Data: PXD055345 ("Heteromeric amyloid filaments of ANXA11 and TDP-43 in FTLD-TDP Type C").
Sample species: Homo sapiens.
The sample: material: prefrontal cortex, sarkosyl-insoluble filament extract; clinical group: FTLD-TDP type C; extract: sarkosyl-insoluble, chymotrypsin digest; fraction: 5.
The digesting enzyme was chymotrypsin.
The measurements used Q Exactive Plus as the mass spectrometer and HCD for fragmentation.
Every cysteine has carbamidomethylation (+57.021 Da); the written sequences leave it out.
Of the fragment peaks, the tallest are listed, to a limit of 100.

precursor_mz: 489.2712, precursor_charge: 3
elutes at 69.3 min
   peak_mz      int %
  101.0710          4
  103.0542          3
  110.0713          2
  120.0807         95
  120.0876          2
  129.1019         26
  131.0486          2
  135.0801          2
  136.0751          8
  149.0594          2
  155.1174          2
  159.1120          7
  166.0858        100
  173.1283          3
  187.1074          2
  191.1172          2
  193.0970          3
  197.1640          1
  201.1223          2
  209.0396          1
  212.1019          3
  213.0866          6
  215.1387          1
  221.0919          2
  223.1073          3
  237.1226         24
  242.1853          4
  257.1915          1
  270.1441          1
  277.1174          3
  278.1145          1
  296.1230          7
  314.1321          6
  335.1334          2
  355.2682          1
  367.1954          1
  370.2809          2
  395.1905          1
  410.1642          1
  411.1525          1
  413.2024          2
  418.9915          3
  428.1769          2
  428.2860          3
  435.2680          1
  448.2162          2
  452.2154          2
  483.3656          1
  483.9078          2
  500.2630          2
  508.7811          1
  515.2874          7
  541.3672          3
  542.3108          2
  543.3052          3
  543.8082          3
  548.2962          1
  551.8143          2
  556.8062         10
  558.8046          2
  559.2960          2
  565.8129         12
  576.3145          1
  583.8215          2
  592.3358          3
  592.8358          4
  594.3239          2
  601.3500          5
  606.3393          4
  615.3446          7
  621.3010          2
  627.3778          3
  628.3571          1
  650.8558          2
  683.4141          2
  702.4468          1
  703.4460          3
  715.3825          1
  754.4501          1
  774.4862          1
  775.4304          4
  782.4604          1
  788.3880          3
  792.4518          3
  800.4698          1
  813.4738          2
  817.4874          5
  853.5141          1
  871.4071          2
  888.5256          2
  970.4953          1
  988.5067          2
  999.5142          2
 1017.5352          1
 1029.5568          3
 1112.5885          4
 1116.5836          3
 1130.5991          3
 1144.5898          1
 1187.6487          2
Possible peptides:
1) IKKIGYNPDTVAF: 0.99
Elemental formula: C69H108N16O19; Mass error: -4.0 ppm; Explained intensity: 67%; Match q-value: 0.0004; Precursor neutral mass: 1464.792 Da; Order not shown by the fragments: I1-K2, G5-Y6, P8-D9
Fragment ions:
  166.0858 y(1)
  237.1226 y(2)
  242.1853 b(2)
  370.2809 b(3)
  483.3656 b(4)
  703.4460 b(6)
  817.4874 b(7)
  1029.5568 b(9)
  515.2874 b(9)^2
  1130.5991 b(10)
  565.8129 b(10)^2
  615.3446 b(11)^2
  650.8558 b(12)^2
  800.4698 b(7)-NH3
  1112.5885 b(10)-H2O
  556.8062 b(10)-H2O^2
  606.3393 b(11)-H2O^2
  173.1283 int(TV-CO)
  193.0970 int(GY-CO)
  201.1223 int(TV)
  212.1019 int(NP)
  213.0866 int(PD)
  221.0919 int(GY)
  278.1145 int(YN)
  296.1230 int(PDT-H2O)
  314.1321 int(PDT)
  335.1334 int(GYN)
  413.2024 int(PDTV)
  428.1769 int(NPDT)
  448.2162 int(IGYN)
  120.0807 immonium F
  136.0751 immonium Y